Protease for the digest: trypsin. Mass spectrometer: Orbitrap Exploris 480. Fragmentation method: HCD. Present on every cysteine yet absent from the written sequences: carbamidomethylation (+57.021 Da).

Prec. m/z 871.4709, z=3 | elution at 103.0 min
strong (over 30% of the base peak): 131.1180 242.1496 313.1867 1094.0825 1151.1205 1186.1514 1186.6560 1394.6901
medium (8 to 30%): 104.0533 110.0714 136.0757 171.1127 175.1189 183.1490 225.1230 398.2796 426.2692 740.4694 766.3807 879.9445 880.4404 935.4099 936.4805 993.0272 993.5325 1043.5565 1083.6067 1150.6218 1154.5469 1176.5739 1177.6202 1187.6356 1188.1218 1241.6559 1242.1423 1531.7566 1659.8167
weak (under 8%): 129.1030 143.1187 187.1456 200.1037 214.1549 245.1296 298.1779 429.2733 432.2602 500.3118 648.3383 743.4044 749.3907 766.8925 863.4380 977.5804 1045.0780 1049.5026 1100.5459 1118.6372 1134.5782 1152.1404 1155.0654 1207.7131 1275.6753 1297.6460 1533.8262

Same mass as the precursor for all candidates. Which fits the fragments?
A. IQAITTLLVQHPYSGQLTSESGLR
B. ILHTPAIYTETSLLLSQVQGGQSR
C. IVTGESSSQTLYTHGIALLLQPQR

The answer is A. b and y ions matched in the spectrum: 20 for A, 2 for B and 1 for C.

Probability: 99%
Annotated peaks: [(110.0714, "imm(H)"), (136.0757, "imm(Y)"), (143.1187, "GL-28 internal"), (171.1127, "GL internal"), (175.1189, "y1"), (200.1037, "QA internal"), (214.1549, "a2"), (225.1230, "b2-17"), (242.1496, "b2"), (313.1867, "b3"), (398.2796, "a4"), (426.2692, "b4"), (429.2733, "ITTL internal"), (432.2602, "y4"), (648.3383, "y6"), (749.3907, "y7"), (766.3807, "y14^2"), (879.9445, "y16^2"), (880.4404, "y16^2+i"), (936.4805, "y17^2"), (993.0272, "y18^2"), (993.5325, "y18^2+i"), (1043.5565, "y19^2"), (1094.0825, "y20^2"), (1134.5782, "y11"), (1150.6218, "y21^2"), (1151.1205, "y21^2+i"), (1177.6202, "y22-17^2"), (1186.1514, "y22^2"), (1186.6560, "y22^2+i"), (1241.6559, "y23-17^2"), (1297.6460, "y12"), (1394.6901, "y13"), (1531.7566, "y14"), (1659.8167, "y15")]